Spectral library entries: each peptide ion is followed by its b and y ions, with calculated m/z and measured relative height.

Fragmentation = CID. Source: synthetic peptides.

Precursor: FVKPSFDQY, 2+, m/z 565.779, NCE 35
[983.48,12] = y8,[949.48,499] = b8,[884.41,638] = y7,[821.42,325] = b7,[756.32,1000] = y6,
[706.39,166] = b6,[659.27,29] = y5,[572.24,10] = y4,[559.32,13] = b5,[492.25,16] = y8^2+,
[475.24,567] = b8^2+,[472.29,17] = b4,[442.71,14] = y7^2+,[425.17,66] = y3,[411.21,99] = b7^2+,
[375.24,181] = b3,[353.70,7] = b6^2+,[310.14,73] = y2,[280.17,3] = b5^2+,[247.14,319] = b2,
[182.08,209] = y1

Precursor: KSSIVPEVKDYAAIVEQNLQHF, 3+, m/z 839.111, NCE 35
[1774.91,1] = y15,[1729.94,5] = b16,[1675.84,5] = y14,[1600.89,9] = b15,[1547.75,24] = y13,
[1501.83,24] = b14,[1432.72,44] = y12,[1388.74,28] = b13,[1317.70,26] = b12,[1269.66,86] = y11,
[1246.67,22] = b11,[1198.62,266] = y10,[1194.12,586] = y21^2+,[1175.62,233] = b21^2+,[1150.60,161] = y20^2+,
[1127.58,440] = y9,[1107.09,548] = b20^2+,[1107.08,548] = y19^2+,[1083.60,48] = b10,[1050.54,167] = y18^2+,
[1043.06,181] = b19^2+,[1014.50,1000] = y8,[1001.01,701] = y17^2+,[986.52,328] = b18^2+,[968.58,74] = b9,
[952.48,14] = y16^2+,[929.50,334] = b17^2+,[915.43,780] = y7,[887.96,216] = y15^2+,[865.47,353] = b16^2+,
[840.48,41] = b8,[800.95,404] = b15^2+,[786.39,373] = y6,[751.42,910] = b14^2+,[741.41,168] = b7,
[716.86,15] = y12^2+,[694.87,157] = b13^2+,[659.36,234] = b12^2+,[658.33,237] = y5,[635.33,25] = y11^2+,
[623.84,47] = b11^2+,[612.37,30] = b6,[599.81,19] = y10^2+,[564.30,23] = y9^2+,[544.29,119] = y4,
[542.31,63] = b10^2+,[515.32,597] = b5,[458.22,13] = y7^2+,[431.20,57] = y3,[416.25,65] = b4,
[371.21,8] = b7^2+,[303.17,133] = b3,[303.15,133] = y2,[258.16,7] = b5^2+

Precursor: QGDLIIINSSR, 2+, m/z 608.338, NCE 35
[1087.61,11] = y10,[1041.56,7] = b10,[1030.59,49] = y9,[954.53,17] = b9,[915.56,116] = y8,
[867.49,17] = b8,[802.48,299] = y7,[753.45,73] = b7,[689.39,1000] = y6,[640.37,111] = b6,
[576.31,562] = y5,[544.31,4] = y10^2+,[515.80,5] = y9^2+,[458.28,3] = y8^2+,[401.74,2] = y7^2+,
[288.66,1] = y5^2+

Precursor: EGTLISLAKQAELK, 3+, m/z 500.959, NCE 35
[913.54,1] = b9,[900.55,1] = y8,[787.47,1] = y7,[716.43,2] = y6,[714.40,2] = b7,
[686.41,3] = y13^2+,[657.90,41] = y12^2+,[621.34,15] = b12^2+,[607.38,98] = y11^2+,[601.32,1] = b6,
[588.34,164] = y5,[556.82,3] = b11^2+,[550.84,509] = y10^2+,[521.30,1] = b10^2+,[514.29,2] = b5,
[494.30,1000] = y9^2+,[460.28,46] = y4,[457.27,10] = b9^2+,[450.78,58] = y8^2+,[401.20,9] = b4,
[394.24,69] = y7^2+,[389.24,29] = y3,[358.72,49] = y6^2+,[294.67,4] = y5^2+,[288.12,3] = b3,
[260.20,43] = y2,[230.64,2] = y4^2+,[187.07,7] = b2,[147.11,3] = y1

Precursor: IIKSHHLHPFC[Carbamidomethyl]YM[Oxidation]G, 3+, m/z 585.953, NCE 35
[1177.49,1] = y9,[1040.43,19] = y8,[966.56,8] = b8,[927.35,8] = y7,[840.91,26] = b13^2+,
[829.50,11] = b7,[821.88,26] = y13^2+,[790.29,47] = y6,[767.39,1000] = b12^2+,[765.34,146] = y12^2+,
[716.42,8] = b6,[701.29,33] = y11^2+,[693.24,6] = y5,[685.86,271] = b11^2+,[605.85,70] = b10^2+,
[589.25,1] = y9^2+,[579.36,8] = b5,[546.17,34] = y4,[532.31,20] = b9^2+,[520.72,39] = y8^2+,
[483.79,149] = b8^2+,[464.18,4] = y7^2+,[442.30,2] = b4,[415.26,12] = b7^2+,[386.14,37] = y3,
[358.71,14] = b6^2+,[355.27,7] = b3,[290.18,2] = b5^2+,[227.18,15] = b2,[223.07,29] = y2,
[221.65,2] = b4^2+

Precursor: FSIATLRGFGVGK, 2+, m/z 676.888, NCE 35
[1206.66,357] = b12,[1205.70,93] = y12,[1149.64,1000] = b11,[1118.67,141] = y11,[1050.57,260] = b10,
[1005.58,849] = y10,[993.55,482] = b9,[934.55,837] = y9,[846.48,159] = b8,[833.50,458] = y8,
[789.46,428] = b7,[720.42,392] = y7,[633.36,264] = b6,[603.84,632] = b12^2+,[603.35,632] = y12^2+,
[575.32,96] = b11^2+,[564.31,467] = y6,[559.84,920] = y11^2+,[520.28,57] = b5,[507.29,133] = y5,
[503.30,553] = y10^2+,[497.28,23] = b9^2+,[467.78,169] = y9^2+,[423.75,28] = b8^2+,[419.23,61] = b4,
[417.25,25] = y8^2+,[395.23,4] = b7^2+,[360.22,362] = y4,[348.19,81] = b3,[303.20,155] = y3,
[235.11,105] = b2,[204.13,204] = y2

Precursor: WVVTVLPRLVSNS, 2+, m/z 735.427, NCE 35
[1283.77,16] = y12,[1250.76,59] = b11,[1184.70,314] = y11,[1163.73,237] = b10,[1085.63,304] = y10,
[1064.66,58] = b9,[984.58,155] = y9,[951.58,31] = b8,[885.52,945] = y8,[795.48,32] = b7,
[772.43,1000] = y7,[698.42,399] = b6,[682.91,127] = b12^2+,[675.38,93] = y6,[642.39,69] = y12^2+,
[625.88,74] = b11^2+,[592.85,88] = y11^2+,[585.34,252] = b5,[582.37,65] = b10^2+,[543.32,46] = y10^2+,
[532.83,29] = b9^2+,[519.28,23] = y5,[486.27,115] = b4,[476.29,20] = b8^2+,[443.26,24] = y8^2+,
[406.19,27] = y4,[385.22,117] = b3,[338.19,2] = y6^2+,[307.12,62] = y3,[286.15,176] = b2,
[220.09,5] = y2

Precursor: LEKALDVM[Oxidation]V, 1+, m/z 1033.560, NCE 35
[920.48,10] = y8,[916.48,362] = b8,[791.43,236] = y7,[769.45,1000] = b7,[670.38,490] = b6,
[663.34,51] = y6,[592.30,44] = y5,[555.35,208] = b5,[479.22,13] = y4,[442.27,57] = b4,
[371.23,46] = b3,[364.19,15] = y3

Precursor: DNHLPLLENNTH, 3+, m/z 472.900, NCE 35
[1187.62,1] = y10,[1050.56,1] = y9,[1046.53,1] = b9,[937.47,1] = y8,[932.48,17] = b8,
[840.42,9] = y7,[803.44,161] = b7,[727.34,219] = y6,[690.36,469] = b6,[651.33,23] = y11^2+,
[631.31,57] = b11^2+,[614.25,802] = y5,[594.31,69] = y10^2+,[580.79,78] = b10^2+,[577.27,147] = b5,
[523.77,102] = b9^2+,[485.21,474] = y4,[480.22,60] = b4,[469.24,1] = y8^2+,[466.75,14] = b8^2+,
[420.71,78] = y7^2+,[402.22,1000] = b7^2+,[371.17,92] = y3,[367.14,30] = b3,[364.17,438] = y6^2+,
[345.68,280] = b6^2+,[307.63,96] = y5^2+,[289.14,107] = b5^2+,[257.12,37] = y2,[243.11,63] = y4^2+,
[230.08,16] = b2,[186.09,7] = y3^2+,[184.07,7] = b3^2+,[156.08,177] = y1

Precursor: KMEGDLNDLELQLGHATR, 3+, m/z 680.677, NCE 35
[1651.84,1] = y15,[1556.76,23] = b14,[1499.74,25] = b13,[1479.79,2] = y13,[1386.66,47] = b12,
[1366.71,10] = y12,[1258.60,107] = b11,[1252.66,32] = y11,[1145.51,385] = b10,[1137.64,34] = y10,
[1024.55,146] = y9,[1016.47,159] = b9,[933.46,116] = b17^2+,[903.39,284] = b8,[895.51,285] = y8,
[890.94,764] = y16^2+,[882.93,213] = b16^2+,[826.42,480] = y15^2+,[797.91,46] = y14^2+,[788.36,74] = b7,
[782.43,416] = y7,[778.88,84] = b14^2+,[750.37,93] = b13^2+,[740.40,383] = y13^2+,[693.83,40] = b12^2+,
[654.37,589] = y6,[629.80,94] = b11^2+,[626.84,84] = y11^2+,[573.26,77] = b10^2+,[569.32,224] = y10^2+,
[561.23,120] = b5,[541.28,1000] = y5,[512.78,46] = y9^2+,[508.74,11] = b9^2+,[484.26,258] = y4,
[452.20,61] = b8^2+,[448.26,139] = y8^2+,[446.21,11] = b4,[394.68,21] = b7^2+,[391.72,39] = y7^2+,
[389.19,74] = b3,[347.20,151] = y3,[337.66,6] = b6^2+,[327.69,46] = y6^2+,[281.12,3] = b5^2+,
[276.17,80] = y2,[271.15,40] = y5^2+,[260.14,30] = b2,[195.10,7] = b3^2+